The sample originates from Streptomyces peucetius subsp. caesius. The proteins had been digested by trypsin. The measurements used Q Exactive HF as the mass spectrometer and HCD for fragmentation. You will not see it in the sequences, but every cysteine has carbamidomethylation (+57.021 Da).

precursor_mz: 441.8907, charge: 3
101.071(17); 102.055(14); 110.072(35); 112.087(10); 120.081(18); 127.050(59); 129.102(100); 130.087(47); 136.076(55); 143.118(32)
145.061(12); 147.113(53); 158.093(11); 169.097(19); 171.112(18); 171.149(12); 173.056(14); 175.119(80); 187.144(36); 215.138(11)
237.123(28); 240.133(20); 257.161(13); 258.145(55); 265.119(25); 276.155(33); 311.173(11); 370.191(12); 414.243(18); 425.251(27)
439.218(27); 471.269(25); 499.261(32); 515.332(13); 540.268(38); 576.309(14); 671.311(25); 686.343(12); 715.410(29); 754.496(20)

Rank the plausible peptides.
GDVRENLTYEK
P(correct): 99%
Other possibilities: none

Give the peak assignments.
- E immonium, 102.055
- R-NH3 immonium, 112.087
- y(1)-H2O, 129.102
- y(1)-NH3, 130.087
- Y immonium, 136.076
- a(2), 145.061
- y(1), 147.113
- b(2), 173.056
- y(2)-H2O, 258.145
- y(2), 276.155
- y(3), 439.218
- VREN internal, 499.261
- y(4), 540.268
- y(9)^2+, 576.309
- b(6), 671.311

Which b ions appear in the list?
b2 and b6.

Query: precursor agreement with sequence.
m/z calculated: 441.8895. Resulting error: +2.7 ppm.

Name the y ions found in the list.
y1, y2, y3, y4 and y9.

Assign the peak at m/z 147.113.
m/z 147.113 is labelled y(1), which refers to the last residue (K), charge 1+.